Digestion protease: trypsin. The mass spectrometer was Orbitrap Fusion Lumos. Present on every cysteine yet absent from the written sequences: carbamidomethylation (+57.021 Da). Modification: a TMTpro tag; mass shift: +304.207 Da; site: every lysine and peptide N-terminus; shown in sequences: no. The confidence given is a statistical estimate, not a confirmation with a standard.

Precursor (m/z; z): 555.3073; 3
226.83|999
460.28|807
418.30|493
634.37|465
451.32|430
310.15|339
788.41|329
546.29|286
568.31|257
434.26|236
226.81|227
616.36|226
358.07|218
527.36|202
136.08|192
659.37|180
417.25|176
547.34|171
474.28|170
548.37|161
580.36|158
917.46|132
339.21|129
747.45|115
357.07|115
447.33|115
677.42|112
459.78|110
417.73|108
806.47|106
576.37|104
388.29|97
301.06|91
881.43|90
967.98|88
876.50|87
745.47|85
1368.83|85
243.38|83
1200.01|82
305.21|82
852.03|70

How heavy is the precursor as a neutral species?
In daltons, 1662.900, from (m/z − 1.00728) × 3.

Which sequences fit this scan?
  ELSLEEIEEIR, 99%

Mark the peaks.
tag ion = 305.21, y3 = 417.25, b1 = 434.26, y4 = 546.29, b2 = 547.34, b3-H2O = 616.36, b3 = 634.37, y5 = 659.37, b4 = 747.45, y6 = 788.41, b5 = 876.50, y7 = 917.46

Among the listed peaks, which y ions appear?
y3, y4, y5, y6 and y7.

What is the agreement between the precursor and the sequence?
We calculate m/z 555.3073, so the error is 0.0 ppm.

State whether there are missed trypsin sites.
Missed sites: 0.